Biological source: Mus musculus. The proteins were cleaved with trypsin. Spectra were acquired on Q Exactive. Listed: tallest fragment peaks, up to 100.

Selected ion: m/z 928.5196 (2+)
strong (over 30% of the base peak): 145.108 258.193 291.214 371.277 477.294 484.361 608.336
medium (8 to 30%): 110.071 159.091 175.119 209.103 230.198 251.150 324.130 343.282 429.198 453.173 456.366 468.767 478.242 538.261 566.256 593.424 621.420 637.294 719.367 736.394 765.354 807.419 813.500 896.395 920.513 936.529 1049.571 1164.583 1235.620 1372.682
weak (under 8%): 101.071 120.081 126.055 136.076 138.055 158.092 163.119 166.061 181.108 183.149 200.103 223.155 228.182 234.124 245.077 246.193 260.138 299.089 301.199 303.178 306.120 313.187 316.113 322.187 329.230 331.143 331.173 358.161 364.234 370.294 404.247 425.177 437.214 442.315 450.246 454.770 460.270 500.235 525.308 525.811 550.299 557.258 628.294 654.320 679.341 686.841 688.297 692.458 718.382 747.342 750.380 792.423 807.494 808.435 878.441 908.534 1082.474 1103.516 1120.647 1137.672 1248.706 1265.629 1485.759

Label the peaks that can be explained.
ion	m/z
y1 +K(+144.10)	291.214
y2 +W	477.294
y3 +M	608.336
y4 +Q	736.394
y6 +LA	920.513
y8 +DE	1164.583
y9 +A	1235.620
y10 +H	1372.682
y10++	686.841
y11 +I	1485.759
b1 +(+144.10)-L	258.193
b2 +I	371.277
b3 +I	484.361
b4 +H	621.420
b5 +A	692.458
b6++ +D	404.247
b7 +E	936.529
b7++	468.767
b8++ +L	525.308
b9 +A	1120.647
b10 +Q	1248.706
y2-NH3	460.270
y4-H2O	718.382
y4-NH3	719.367
a1	230.198
a2	343.282
a3	456.366
a4	593.424
a7	908.534
internal HA-CO	181.108
internal AQ	200.103
internal HA	209.103
internal IH-CO	223.155
internal DE	245.077
internal IH	251.150
internal LAQ	313.187
internal ADE	316.113
internal IHA	322.187
internal HAD	324.130
internal AQM	331.143
internal DEL	358.161
internal IIH	364.234
internal ADEL	429.198
internal IHAD	437.214
internal HADE	453.173
imm. Q	101.071
imm. H	110.071
imm. W	159.091
intact tag	145.108
b8++ 13C	525.811

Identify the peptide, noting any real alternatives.
(+144.10)-LIIHADELAQMWK(+144.10) [secure]

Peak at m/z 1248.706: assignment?
That's b10 at m/z 1248.706, in other words the first 10 residues (LIIHADELAQ), charge 1+.

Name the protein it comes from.
Ropporin-1 (Ropn1, Q9ESG2), residues 83 to 95.

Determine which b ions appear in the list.
b1, b2, b3, b4, b5, b6, b7, b8, b9 and b10.